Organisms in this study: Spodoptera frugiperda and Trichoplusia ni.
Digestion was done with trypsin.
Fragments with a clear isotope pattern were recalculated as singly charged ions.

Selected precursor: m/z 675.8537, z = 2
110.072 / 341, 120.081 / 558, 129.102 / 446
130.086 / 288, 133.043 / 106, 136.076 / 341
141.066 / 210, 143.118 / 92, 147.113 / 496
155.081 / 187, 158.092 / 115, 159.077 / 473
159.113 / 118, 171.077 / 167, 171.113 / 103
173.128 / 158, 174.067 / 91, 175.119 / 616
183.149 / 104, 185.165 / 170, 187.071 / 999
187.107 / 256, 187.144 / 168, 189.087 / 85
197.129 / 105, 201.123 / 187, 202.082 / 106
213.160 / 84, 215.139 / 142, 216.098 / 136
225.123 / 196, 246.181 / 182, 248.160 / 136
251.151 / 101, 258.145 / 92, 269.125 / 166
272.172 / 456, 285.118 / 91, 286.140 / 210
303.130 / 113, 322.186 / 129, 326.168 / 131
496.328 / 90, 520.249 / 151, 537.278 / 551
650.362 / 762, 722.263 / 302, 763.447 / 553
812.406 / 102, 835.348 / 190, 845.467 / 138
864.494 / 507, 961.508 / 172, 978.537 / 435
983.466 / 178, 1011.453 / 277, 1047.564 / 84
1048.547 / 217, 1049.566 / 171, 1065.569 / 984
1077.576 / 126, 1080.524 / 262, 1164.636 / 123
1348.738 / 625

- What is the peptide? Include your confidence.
  GEVSNTLINTFR
P(correct): 99%

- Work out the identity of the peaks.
  imm. F at 120.081, y1-NH3+ at 158.092, a2+ at 159.077, int VS-CO at 159.113, y1+ at 175.119, b2+ at 187.071, int VS at 187.107, int TL-CO at 187.144, int TL-H2O at 197.129, int SN at 202.082, int TL at 215.139, int NT at 216.098, a3+ at 258.145, int SNT-H2O at 285.118, b3+ at 286.140, int SNT at 303.130, y2+ at 322.186, y4-NH3+ at 520.249, y4+ at 537.278, y5+ at 650.362, y6+ at 763.447, y7+ at 864.494, y8-NH3+ at 961.508, y8+ at 978.537, y9-H2O+ at 1047.564, y9-NH3+ at 1048.547, y9+ at 1065.569, y10+ at 1164.636

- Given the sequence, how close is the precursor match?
  Referenced to the computed m/z of 675.8542, the error is -0.8 ppm.

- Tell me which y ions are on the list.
  y1, y2, y4, y5, y6, y7, y8, y9 and y10.